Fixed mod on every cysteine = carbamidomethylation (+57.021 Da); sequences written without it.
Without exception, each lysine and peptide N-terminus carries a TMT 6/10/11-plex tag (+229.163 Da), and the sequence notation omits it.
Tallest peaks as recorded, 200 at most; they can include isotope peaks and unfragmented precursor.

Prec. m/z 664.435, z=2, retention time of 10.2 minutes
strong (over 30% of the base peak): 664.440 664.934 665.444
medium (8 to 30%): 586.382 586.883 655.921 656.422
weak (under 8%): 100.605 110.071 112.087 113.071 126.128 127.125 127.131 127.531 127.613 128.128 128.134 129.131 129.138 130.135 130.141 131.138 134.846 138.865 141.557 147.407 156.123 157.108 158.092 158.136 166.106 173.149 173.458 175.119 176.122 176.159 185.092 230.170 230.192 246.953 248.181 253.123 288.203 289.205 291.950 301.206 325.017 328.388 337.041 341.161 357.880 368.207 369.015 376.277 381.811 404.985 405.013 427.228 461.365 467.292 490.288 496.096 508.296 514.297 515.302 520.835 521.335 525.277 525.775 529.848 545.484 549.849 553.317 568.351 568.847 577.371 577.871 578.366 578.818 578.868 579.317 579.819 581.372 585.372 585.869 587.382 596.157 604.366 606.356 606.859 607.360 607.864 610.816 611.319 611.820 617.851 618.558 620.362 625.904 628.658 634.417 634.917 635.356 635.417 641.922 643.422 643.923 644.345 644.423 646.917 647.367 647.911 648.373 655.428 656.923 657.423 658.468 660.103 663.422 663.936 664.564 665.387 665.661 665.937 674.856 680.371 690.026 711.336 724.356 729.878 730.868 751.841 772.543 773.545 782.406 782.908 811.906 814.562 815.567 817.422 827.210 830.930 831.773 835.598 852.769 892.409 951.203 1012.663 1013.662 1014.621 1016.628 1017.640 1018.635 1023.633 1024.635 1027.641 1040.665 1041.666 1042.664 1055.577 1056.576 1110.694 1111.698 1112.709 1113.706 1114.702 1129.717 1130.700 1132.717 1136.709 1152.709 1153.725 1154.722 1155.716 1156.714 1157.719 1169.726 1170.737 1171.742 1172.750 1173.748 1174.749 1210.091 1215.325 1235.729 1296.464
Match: AKRPELR 90%
Chemical formula: C53[13C]8H108N16[15N]2O14 | Monoisotopic mass: 1326.8501 Da | Matched intensity: 23% | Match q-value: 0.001 | Neutral mass: 1326.855 Da
Ion assignments:
175.119 y1 +R
288.203 y2 +L
514.297 y4 +PE
1027.641 y6 +KR
301.206 b1 +A
658.468 b2 +K
814.562 b3 +R
1040.665 b5 +PE
520.835 b5++
1153.725 b6 +L
577.371 b6++
157.108 y1-H2O
158.092 y1-NH3
1023.633 b5-NH3
1136.709 b6-NH3
1012.663 a5
655.428 parent-H2O++
655.921 parent-NH3++
112.087 imm. R-NH3
230.170 tag ion
126.128 tag reporter
127.125 tag reporter
127.131 tag reporter
128.128 tag reporter
128.134 tag reporter
129.131 tag reporter
129.138 tag reporter
130.135 tag reporter
130.141 tag reporter
131.138 tag reporter
176.122 y1 iso1
289.205 y2 iso1
515.302 y4 iso1
521.335 b5++ iso1
656.422 parent-NH3++ iso1
656.923 parent-NH3++ iso2
657.423 parent-NH3++ iso3
815.567 b3 iso1
1013.662 a5 iso1
1024.635 b5-NH3 iso1
1041.666 b5 iso1
1042.664 b5 iso2
1154.722 b6 iso1
1155.716 b6 iso2
1156.714 b6 iso3

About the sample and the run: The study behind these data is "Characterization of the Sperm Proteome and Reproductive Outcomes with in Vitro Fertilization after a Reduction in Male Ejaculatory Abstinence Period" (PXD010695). The sample originates from Homo sapiens. Recorded for this sample: material: sperm from semen; clinical group: normal. Proteolytic enzyme: trypsin. Note that the data were acquired on Orbitrap Fusion with HCD fragmentation.